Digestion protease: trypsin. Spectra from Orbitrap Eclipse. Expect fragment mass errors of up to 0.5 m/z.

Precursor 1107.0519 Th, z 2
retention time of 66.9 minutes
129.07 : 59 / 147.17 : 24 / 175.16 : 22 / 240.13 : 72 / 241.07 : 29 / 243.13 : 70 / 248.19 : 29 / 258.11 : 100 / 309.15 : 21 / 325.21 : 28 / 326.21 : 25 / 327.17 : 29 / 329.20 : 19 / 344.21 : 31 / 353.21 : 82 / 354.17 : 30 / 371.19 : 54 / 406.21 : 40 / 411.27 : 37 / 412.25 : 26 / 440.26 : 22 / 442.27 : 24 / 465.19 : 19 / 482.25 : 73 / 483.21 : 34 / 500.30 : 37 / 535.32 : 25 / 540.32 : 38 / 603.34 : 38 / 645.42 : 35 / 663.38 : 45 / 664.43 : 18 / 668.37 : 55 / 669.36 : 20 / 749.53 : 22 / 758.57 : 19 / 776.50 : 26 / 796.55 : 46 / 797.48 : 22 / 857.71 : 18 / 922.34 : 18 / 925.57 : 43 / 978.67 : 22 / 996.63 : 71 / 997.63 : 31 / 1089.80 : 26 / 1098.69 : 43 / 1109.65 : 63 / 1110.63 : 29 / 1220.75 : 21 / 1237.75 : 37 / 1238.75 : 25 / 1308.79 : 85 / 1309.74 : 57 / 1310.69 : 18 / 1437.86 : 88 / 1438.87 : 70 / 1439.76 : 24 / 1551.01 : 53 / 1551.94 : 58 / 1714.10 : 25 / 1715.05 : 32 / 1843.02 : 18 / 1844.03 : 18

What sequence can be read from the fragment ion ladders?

The 2+ precursor ion, m/z 1107.0519, has neutral mass 2212.089 Da.

Reading from the C-terminal end, the y series starts at water plus a proton (19.018):
y1 147.17: +128.15 = K/Q
y2 248.19: +101.02 = T
y3 411.27: +163.08 = Y
y4 540.32: +129.05 = E
y5 668.37: +128.05 = K/Q
y6 796.55: +128.18 = K/Q
y7 925.57: +129.02 = E
y8 996.63: +71.06 = A
y9 1109.65: +113.02 = L/I
y10 1237.75: +128.10 = K/Q
y11 1308.79: +71.04 = A
y12 1437.86: +129.07 = E
y13 1551.01: +113.15 = L/I
y14 1714.10: +163.09 = Y
y15 1843.02: +128.92 = E
Gap from the last y ion to MH+: 370.08 = a stretch of undetermined residues

b ladder (N-terminus first), start = proton (1.007):
b2 258.11: +257.10 = tentatively A + W, or C(+57.02) + P, or E + K/Q, or R + T, order unknown
b3 371.19: +113.08 = L/I
b4 500.30: +129.11 = E
b5 663.38: +163.08 = Y
b6 776.50: +113.12 = L/I

Result: [gap 257.10]LEYLEA(K/Q)LAE(K/Q)(K/Q)EYT(K/Q), incomplete where a mass is shown. Any L could be I.

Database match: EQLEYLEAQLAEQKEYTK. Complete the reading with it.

EQ weighs 257.101, for the gap of 257.10.
The whole peptide comes to 2212.090 Da, against 2212.089 measured.

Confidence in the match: firm, 99%
Fragment matches: 129.07 (y1-18) | 147.17 (y1) | 240.13 (b2-18) | 248.19 (y2) | 258.11 (b2) | 353.21 (b3-18) | 371.19 (b3) | 411.27 (y3) | 482.25 (b4-18) | 500.30 (b4) | 540.32 (y4) | 645.42 (b5-18) | 663.38 (b5) | 664.43 (b5 M+1) | 668.37 (y5) | 669.36 (y5 M+1) | 758.57 (b6-18) | 776.50 (b6) | 796.55 (y6) | 797.48 (y6 M+1) | 857.71 (y14^2) | 922.34 (y15^2) | 925.57 (y7) | 978.67 (y16^2 or y8-18) | 996.63 (y8) | 997.63 (y8 M+1) | 1109.65 (y9) | 1110.63 (y9 M+1) | 1220.75 (y10-17) | 1237.75 (y10) | 1238.75 (y10 M+1) | 1308.79 (y11) | 1309.74 (y11 M+1) | 1437.86 (y12) | 1438.87 (y12 M+1) | 1551.01 (y13) | 1551.94 (y13 M+1) | 1714.10 (y14) | 1715.05 (y14 M+1) | 1843.02 (y15) | 1844.03 (y15 M+1)